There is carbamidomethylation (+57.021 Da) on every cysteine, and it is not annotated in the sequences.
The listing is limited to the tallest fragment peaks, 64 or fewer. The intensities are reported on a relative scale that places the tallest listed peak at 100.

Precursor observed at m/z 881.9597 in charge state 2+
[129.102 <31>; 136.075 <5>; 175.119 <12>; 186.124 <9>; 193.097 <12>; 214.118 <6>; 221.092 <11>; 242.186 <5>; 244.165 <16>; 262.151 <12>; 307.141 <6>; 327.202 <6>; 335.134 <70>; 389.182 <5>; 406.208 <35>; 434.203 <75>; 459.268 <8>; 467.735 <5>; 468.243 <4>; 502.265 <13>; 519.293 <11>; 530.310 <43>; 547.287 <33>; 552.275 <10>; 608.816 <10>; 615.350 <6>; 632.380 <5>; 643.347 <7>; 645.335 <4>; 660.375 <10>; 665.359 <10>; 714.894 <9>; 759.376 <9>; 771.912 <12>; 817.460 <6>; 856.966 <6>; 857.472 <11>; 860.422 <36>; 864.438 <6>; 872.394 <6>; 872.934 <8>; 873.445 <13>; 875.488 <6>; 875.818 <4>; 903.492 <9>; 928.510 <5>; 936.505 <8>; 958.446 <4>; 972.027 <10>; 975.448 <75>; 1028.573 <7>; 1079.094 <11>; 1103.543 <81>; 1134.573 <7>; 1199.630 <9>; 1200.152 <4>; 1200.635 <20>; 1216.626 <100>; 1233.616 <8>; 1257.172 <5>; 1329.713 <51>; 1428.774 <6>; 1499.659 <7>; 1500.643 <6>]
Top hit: GYNVILKDTNDAGLNR (confidence 99%)
Mods: none; Molecular formula: C75H123N23O26; Calculated mass: 1761.9010 Da; Matched intensity: 77%; Cleavages seen: 12 of 15; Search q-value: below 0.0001; From protein: Trifunctional enzyme subunit alpha, mitochondrial (A0A7M7GF85); Protein positions: 386-401; Measured neutral mass: 1761.905 Da
Fragment annotation:
mz,ion
1216.63,y11
1103.54,y10
434.20,b4
975.45,y9
335.13,b3
1329.71,y12
530.31,y5
860.42,y8
406.21,a4
547.29,b5
873.45,precursor-NH3++
193.10,a2
175.12,y1
771.91,y14++
519.29,a5
221.09,b2
665.36,y12++
552.28,y10++
608.82,y11++
660.38,b6
186.12,internal NV-CO
759.38,y7
903.49,b8
714.89,y13++
1233.62,b11
459.27,y4
643.35,b6-NH3
307.14,a3
214.12,internal NV
1428.77,y13
327.20,internal NVI
136.08,imm(Y)
242.19,internal LK
632.38,a6
645.34,y6

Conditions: Sample species: Nasonia vitripennis. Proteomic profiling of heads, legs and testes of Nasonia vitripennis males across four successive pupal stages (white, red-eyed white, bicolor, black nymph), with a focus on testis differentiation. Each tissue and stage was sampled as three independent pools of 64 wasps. Digestion enzyme: trypsin. Measurements were performed with Q Exactive HF as the instrument.